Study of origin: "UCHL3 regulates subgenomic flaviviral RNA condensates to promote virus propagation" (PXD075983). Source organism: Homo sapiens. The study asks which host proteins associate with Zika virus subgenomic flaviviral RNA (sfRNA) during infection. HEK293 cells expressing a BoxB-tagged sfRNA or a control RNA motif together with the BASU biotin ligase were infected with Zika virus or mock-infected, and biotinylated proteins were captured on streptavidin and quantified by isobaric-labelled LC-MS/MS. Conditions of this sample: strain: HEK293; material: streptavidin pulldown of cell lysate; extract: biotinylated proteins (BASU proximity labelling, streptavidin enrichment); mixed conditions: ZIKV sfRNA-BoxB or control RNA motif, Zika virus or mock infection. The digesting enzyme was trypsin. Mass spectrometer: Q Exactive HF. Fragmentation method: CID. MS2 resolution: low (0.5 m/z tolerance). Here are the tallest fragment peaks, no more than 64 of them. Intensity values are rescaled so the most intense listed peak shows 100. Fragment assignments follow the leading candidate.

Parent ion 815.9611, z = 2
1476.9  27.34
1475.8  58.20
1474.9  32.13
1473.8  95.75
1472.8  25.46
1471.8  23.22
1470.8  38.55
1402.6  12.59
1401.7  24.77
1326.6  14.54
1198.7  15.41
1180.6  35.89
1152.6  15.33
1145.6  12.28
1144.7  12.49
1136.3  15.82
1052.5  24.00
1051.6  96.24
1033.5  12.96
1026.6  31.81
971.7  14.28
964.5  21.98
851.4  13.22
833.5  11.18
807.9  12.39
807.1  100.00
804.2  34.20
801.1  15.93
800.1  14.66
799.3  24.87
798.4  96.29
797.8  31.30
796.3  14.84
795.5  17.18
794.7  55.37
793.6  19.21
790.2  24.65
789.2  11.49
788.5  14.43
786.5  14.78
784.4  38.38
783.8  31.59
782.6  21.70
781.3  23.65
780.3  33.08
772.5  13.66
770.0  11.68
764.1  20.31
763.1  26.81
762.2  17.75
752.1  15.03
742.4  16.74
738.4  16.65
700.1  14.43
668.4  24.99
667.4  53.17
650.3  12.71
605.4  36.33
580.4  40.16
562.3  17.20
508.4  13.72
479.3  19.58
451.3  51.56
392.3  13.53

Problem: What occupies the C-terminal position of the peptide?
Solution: That is lysine (K).

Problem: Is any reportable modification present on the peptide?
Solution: Yes. Modification(s): a TMTpro tag on the N-terminus and a TMTpro tag on K10.

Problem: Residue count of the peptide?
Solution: 10 residues long.

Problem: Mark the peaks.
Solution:
- 580.4: y2 +EK[+304.2071]
- 667.4: y3 +S
- 780.3: y4 +I
- 1051.6: y7 +PSS
- 1152.6: y8 +T
- 392.3: b1 +[+304.2071]-S
- 479.3: b2 +S
- 851.4: b6
- 964.5: b7 +I
- 1180.6: b9 +SE
- 833.5: b6-H2O
- 451.3: y1 or a2
- 562.3: b3-H2O or y2-H2O
- 807.1: precursor-H2O++
- 668.4: y3 M+1
- 1052.5: y7 M+1

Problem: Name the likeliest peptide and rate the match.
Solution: [+304.2071]-SSTPSSISEK[+304.2071] - confident, 99%

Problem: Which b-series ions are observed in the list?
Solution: b1, b2, b6, b7 and b9.

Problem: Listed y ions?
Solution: y2, y3, y4, y7 and y8.

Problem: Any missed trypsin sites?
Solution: No missed cleavages.

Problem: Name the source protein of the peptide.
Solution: Teashirt homolog 3 (TSHZ3, Q63HK5), residues 862 to 871.